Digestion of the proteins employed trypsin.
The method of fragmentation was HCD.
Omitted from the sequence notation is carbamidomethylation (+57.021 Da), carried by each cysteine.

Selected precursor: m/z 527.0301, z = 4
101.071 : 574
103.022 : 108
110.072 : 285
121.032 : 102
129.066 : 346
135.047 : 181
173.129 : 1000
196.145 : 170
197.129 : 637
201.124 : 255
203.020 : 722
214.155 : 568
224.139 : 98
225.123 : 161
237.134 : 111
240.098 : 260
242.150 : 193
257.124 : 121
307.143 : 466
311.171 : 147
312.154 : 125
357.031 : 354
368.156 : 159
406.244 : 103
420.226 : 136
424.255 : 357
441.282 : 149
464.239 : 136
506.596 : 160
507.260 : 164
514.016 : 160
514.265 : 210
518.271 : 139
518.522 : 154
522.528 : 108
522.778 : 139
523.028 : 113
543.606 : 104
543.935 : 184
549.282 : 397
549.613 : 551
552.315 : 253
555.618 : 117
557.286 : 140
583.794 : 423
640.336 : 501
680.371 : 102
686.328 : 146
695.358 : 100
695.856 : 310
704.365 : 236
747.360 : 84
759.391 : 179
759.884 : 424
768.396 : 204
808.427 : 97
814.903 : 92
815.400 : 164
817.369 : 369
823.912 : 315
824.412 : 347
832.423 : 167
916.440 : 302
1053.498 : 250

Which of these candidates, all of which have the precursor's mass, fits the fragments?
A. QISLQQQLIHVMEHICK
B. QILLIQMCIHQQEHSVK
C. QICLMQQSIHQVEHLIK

Final answer: A, QISLQQQLIHVMEHICK.

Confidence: secure
Fragment matches: 101.071 is a1; 110.072 is imm. H; 173.129 is internal-IS-CO; 201.124 is internal-IS; 214.155 is a2; 224.139 is b2-H2O; 225.123 is b2-NH3; 237.134 is internal-HV; 242.150 is b2; 257.124 is internal-QQ; 307.143 is y2; 311.171 is b3-H2O; 312.154 is b3-NH3; 420.226 is y3; 424.255 is b4-H2O; 522.528 is precursor-H2O^4+; 522.778 is precursor-NH3^4+; 523.028 is precursor-NH3^4+ 13C; 552.315 is b5-H2O; 557.286 is y4; 583.794 is y9^2+; 640.336 is y10^2+; 680.371 is b6-H2O; 686.328 is y5; 695.358 is y11-H2O^2+; 695.856 is y11-NH3^2+; 704.365 is y11^2+; 759.391 is y12-H2O^2+; 759.884 is y12-NH3^2+; 768.396 is y12^2+; 808.427 is b7-H2O; 817.369 is y6; 823.912 is y13-NH3^2+; 824.412 is y13-NH3^2+ 13C; 832.423 is y13^2+; 916.440 is y7; 1053.498 is y8